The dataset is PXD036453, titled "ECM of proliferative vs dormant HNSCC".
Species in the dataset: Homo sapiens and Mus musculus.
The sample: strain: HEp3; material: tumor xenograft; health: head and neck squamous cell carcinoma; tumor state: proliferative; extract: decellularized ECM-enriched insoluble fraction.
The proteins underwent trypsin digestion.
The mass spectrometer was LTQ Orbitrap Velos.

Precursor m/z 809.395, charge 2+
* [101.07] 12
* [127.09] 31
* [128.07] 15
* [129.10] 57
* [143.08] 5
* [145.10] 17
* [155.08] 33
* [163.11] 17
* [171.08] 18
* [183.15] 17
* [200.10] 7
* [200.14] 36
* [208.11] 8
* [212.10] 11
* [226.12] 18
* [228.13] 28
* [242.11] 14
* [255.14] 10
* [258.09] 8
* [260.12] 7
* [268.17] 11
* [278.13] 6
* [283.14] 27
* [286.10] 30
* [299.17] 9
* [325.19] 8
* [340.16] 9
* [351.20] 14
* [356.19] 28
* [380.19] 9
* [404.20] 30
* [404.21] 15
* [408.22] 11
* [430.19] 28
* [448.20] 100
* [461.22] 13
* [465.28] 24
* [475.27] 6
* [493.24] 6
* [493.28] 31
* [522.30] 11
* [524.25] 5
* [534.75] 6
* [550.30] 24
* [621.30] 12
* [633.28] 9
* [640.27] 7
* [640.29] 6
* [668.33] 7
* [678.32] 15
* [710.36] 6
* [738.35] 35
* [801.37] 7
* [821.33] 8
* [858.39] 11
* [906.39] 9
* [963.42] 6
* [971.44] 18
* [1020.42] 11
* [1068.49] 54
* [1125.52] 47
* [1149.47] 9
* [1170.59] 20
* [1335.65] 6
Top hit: unassigned